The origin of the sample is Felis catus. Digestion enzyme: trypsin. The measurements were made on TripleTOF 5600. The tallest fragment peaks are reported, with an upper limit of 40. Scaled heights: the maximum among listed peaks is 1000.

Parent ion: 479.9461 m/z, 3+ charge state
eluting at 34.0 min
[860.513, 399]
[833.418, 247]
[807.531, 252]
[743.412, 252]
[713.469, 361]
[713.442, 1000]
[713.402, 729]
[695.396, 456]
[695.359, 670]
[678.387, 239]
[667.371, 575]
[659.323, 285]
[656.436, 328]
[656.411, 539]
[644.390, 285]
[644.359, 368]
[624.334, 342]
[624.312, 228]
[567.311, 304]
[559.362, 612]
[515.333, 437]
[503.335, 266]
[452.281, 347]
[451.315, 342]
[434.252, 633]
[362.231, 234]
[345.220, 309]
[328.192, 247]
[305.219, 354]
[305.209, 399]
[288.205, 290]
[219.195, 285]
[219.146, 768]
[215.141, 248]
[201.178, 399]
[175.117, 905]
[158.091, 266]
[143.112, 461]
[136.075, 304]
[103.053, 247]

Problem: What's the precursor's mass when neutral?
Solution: 1436.816 Da; that is (m/z − 1.00728) times 3.

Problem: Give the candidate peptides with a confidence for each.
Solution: (+304.21)-FDGAVEAVAVR 0.99

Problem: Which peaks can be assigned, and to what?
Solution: 158.09 y1-NH3, 175.12 y1, 328.19 y3-NH3, 345.22 y3, 452.28 b1, 515.33 y5, 567.31 b2, 624.33 b3, 667.37 a4, 695.36 b4

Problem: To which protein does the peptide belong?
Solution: alpha-1,2-Mannosidase (MAN1A2, A0ABI7ZYP8), residues 615 to 625.

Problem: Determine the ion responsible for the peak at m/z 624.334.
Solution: The m/z 624.334 peak is b3, meaning the first 3 residues (FDG), charge 1+.

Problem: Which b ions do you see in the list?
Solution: b1, b2, b3 and b4.